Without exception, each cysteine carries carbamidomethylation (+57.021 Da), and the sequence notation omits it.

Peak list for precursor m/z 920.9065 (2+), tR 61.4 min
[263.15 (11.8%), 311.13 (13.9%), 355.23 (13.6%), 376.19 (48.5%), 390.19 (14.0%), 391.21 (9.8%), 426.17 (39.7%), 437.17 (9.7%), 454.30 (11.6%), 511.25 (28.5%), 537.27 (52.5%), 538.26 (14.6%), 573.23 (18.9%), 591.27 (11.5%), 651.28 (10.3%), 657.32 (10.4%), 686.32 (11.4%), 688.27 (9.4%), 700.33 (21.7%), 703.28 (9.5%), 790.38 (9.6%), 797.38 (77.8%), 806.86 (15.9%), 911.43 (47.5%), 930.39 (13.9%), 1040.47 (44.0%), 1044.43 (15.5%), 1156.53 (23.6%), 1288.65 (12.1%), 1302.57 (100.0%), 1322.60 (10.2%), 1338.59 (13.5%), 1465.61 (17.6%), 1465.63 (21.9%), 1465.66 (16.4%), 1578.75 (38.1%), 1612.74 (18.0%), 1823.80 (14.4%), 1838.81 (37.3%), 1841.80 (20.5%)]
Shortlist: {"IDFYFDENPYFENK": "high"}
Modified residues: none
Elemental formula: C88H113N17O27
Theoretical neutral mass: 1839.7992 Da
Precursor error: -0.4 ppm
Share of listed intensity explained: 56%
Observed mass: 1839.798 Da
Order not fixed by the main ion series: I1-F3, F11-K14
Ions assigned: 537.27 [y4]; 700.33 [y5 +Y]; 797.38 [y6 +P]; 911.43 [y7 +N]; 1040.47 [y8 +E]; 1302.57 [y10 +FD]; 1465.63 [y11 +Y]; 376.19 [b3 +IDF]; 686.32 [b5 +YF]; 930.39 [b7 +DE]; 1044.43 [b8 +N]; 426.17 [DFY internal]; 573.23 [DFYF internal]; 651.28 [PYFEN internal]

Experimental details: This sample is of Homo sapiens origin. The study asks which C-terminal tail residues of glucagon-family class B1 GPCRs (GCGR, GIPR, GLP-1R) become phosphorylated after agonist stimulation. In this bottom-up dataset, HEK293-derived cells transiently expressing FLAG-tagged GCGR or GIPR were stimulated for 10 min with 1 µM native peptide agonist or DMSO vehicle. In a further GCGR experiment, cells were treated with a biotinylated agonist or antagonist and the receptor was enriched on streptavidin. Receptors were immunoprecipitated or enriched and digested with trypsin for phosphopeptide quantification. Recorded for this sample: strain: FreeStyle 293-F; material: cells; treatment: vehicle (DMSO); time: 10 min. The digest was prepared with trypsin.